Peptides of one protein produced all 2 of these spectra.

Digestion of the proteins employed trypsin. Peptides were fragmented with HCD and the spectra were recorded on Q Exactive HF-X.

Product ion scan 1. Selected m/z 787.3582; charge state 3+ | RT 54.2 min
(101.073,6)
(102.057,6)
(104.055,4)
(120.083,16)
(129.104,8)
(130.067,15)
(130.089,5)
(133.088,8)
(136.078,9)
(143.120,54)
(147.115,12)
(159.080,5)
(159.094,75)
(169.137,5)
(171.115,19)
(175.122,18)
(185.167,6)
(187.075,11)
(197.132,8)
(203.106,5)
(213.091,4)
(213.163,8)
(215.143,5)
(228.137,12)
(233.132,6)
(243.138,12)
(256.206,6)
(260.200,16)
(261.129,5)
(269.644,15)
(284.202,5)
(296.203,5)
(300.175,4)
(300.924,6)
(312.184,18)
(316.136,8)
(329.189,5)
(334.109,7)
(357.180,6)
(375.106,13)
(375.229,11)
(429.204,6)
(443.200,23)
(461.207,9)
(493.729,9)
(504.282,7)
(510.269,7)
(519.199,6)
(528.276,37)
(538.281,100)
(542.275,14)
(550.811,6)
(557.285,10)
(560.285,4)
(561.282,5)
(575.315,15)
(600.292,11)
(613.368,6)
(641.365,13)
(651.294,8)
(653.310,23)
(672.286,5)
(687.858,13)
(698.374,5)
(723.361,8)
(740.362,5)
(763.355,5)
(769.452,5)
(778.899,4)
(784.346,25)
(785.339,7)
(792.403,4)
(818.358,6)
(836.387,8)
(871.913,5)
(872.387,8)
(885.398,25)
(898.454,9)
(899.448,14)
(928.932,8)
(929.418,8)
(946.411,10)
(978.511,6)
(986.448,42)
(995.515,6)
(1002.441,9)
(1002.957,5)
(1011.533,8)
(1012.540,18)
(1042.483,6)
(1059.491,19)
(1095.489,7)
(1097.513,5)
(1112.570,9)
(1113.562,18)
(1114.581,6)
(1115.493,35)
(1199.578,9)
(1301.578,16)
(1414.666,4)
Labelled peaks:
175.122,y1+
312.184,y2+
538.281,y4+
269.644,y4++
653.310,y5+
784.346,y6+
885.398,y7+
443.200,y7++
986.448,y8+
493.729,y8++
1115.493,y9+
1301.578,y10+
651.294,y10++
1414.666,y11+
836.387,y13++
871.913,y14++
928.932,y15++
1002.441,y16++
1095.489,y18++
171.115,b2+
228.137,b3+
357.180,b4+
818.358,b8+
946.411,b9+
1059.491,b10+
261.129,y4-NH3++
763.355,y12-NH3++
672.286,b7-NH3+
143.120,a2+
329.189,a4+
159.080,internal GE-CO
187.075,internal GE
203.106,internal TT
213.091,internal DP
300.175,internal LW
316.136,internal WE
334.109,internal GEM(ox)
101.073,Q immonium
102.057,E immonium
104.055,M immonium
159.094,W immonium
ID: GLGEM(ox)NAEQLWETTMDPEHR - confident

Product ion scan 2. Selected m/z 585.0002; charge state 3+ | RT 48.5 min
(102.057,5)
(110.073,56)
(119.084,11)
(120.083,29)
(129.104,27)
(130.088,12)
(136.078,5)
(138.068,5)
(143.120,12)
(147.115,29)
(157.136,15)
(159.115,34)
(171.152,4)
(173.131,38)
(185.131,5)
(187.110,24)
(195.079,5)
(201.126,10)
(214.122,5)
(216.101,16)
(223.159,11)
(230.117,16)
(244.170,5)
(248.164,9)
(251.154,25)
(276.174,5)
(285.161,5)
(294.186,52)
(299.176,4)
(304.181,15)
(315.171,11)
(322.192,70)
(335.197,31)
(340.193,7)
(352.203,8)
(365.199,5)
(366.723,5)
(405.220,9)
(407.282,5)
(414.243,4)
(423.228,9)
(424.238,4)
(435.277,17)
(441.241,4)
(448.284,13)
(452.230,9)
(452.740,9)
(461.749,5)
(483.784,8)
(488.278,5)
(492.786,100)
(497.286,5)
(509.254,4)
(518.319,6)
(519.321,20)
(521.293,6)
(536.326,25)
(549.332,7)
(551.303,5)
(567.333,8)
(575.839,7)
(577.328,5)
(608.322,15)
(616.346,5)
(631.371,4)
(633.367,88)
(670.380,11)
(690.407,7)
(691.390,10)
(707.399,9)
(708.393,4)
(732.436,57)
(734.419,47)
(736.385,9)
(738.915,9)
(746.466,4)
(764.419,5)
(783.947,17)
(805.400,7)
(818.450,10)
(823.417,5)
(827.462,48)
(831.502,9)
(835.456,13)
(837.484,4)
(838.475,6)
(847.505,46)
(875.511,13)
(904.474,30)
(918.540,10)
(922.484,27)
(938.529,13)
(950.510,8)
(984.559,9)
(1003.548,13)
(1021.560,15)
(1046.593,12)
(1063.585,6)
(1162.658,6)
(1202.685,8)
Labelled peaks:
147.115,y1+
248.164,y2+
335.197,y3+
448.284,y4+
519.321,y5+
633.367,y6+
732.436,y7+
366.723,y7++
831.502,y8+
918.540,y9+
1046.593,y11+
1202.685,y13+
670.380,y14++
783.947,y17++
827.462,y18++
187.110,b2+
414.243,b5+
551.303,b6+
608.322,b7+
707.399,b8+
764.419,b9+
835.456,b10+
922.484,b11+
461.749,b11++
1021.560,b12+
129.104,y1-H2O+
130.088,y1-NH3+
616.346,y6-NH3+
818.450,y18-H2O++
904.474,b11-H2O+
452.740,b11-H2O++
1003.548,b12-H2O+
159.115,a2+
173.131,internal LS-CO
201.126,internal LS
214.122,internal VN
216.101,internal GAS
223.159,internal LH-CO
251.154,internal LH
285.161,internal VNA
299.176,internal NAL
315.171,internal SGGL
365.199,internal GGLH
110.073,H immonium
ID: VSGGLHGVGASVVNALSTK - confident
Further peaks fit a co-eluting peptide: ALHLTPIEFK/2 at m/z 584.85, with b2+ 185.131, y2+ 294.186, b3+ 322.192, y3+ 423.228, b4+ 435.277, b5+ 536.326, y6+ 734.419, b7+ 746.466, y7+ 847.505, b8+ 875.511, y8+ 984.559

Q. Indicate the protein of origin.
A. DNA gyrase subunit B (gyrB, A0A1D2L125, Brochothrix thermosphacta).

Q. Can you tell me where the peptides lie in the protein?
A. VSGGLHGVGASVVNALSTK (121-139), GLGEMNAEQLWETTMDPEHR (583-602).

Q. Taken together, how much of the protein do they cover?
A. 6% of the protein: 39 of 646 residues.